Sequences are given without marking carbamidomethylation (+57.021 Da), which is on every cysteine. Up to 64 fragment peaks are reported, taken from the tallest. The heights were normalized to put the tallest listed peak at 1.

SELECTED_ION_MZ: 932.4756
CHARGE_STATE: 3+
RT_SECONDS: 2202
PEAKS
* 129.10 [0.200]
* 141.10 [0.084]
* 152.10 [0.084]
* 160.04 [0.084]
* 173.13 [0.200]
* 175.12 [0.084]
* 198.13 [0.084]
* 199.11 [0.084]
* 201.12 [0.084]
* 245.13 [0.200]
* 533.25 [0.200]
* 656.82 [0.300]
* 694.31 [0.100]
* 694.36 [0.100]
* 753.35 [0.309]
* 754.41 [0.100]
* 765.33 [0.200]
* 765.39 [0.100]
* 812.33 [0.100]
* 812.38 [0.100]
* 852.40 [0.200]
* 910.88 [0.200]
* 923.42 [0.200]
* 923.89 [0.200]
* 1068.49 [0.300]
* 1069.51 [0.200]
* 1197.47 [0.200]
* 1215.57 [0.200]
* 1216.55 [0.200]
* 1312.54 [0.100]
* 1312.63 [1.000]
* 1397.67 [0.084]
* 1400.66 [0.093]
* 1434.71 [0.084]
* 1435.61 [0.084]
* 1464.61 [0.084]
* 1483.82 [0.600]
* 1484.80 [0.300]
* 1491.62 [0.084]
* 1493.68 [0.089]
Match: CFLFVTKPTIYIPFSEVSSVSMSR
Confidence: 0.60
Not ruled out: none in contention
Marked peaks: 175.12 (y1), 656.82 (y12²⁺), 753.35 (y7), 1068.49 (y10), 1215.57 (y11), 1312.63 (y12), 1483.82 (b12)

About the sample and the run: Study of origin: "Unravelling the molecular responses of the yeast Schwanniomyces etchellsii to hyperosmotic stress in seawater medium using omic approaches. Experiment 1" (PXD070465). Sample details: organism: Schwanniomyces etchellsii; strain: CECT 11406; material: yeast cells. The proteins had been digested by trypsin. Source instrument: TripleTOF 6600+.